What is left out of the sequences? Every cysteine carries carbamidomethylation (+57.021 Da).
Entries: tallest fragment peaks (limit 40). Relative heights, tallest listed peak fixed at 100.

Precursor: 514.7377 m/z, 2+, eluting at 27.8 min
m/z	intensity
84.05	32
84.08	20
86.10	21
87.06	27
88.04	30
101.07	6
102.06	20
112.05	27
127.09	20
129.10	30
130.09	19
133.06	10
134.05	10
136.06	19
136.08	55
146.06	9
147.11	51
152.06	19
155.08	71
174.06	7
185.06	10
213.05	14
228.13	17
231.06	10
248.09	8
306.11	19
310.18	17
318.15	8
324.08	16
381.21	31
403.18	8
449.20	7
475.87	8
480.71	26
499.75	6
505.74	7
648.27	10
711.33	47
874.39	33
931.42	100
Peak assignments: 931.42 [y8], 155.08 [b2], 136.08 [imm. Y], 147.11 [y1], 711.33 [y6], 874.39 [y7], 84.05 [imm. Q-17], 381.21 [y3], 129.10 [y1-18], 88.04 [imm. D], 127.09 [a2], 84.08 [imm. K-17], 130.09 [y1-17], 310.18 [y2], 648.27 [b6], 318.15 [b3], 505.74 [precursor-18^2+], 101.07 [imm. Q]
ID: PGYSQDAYK
Match confidence: 99%
PTMs: none
Elemental formula: C46H65N11O16
Explained intensity: 65%
Organism: Homo sapiens
Precursor neutral mass: 1027.461 Da

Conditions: Species of origin: Homo sapiens. The study maps ATR-dependent phosphorylation in human cells under replication stress induced by hydroxyurea. U2OS cells were SILAC-labelled and treated with hydroxyurea with or without the ATR inhibitor VE-821 for 2 h. Phosphopeptides were quantified in two biological experiments. The sample: strain: U2OS; material: cells; time: 2 h; extract: TiO2 phosphopeptide enrichment; method: SILAC; Q Exactive; fraction: TiO2 round 1, SCX fraction 01. For these spectra the fragmentation method was HCD.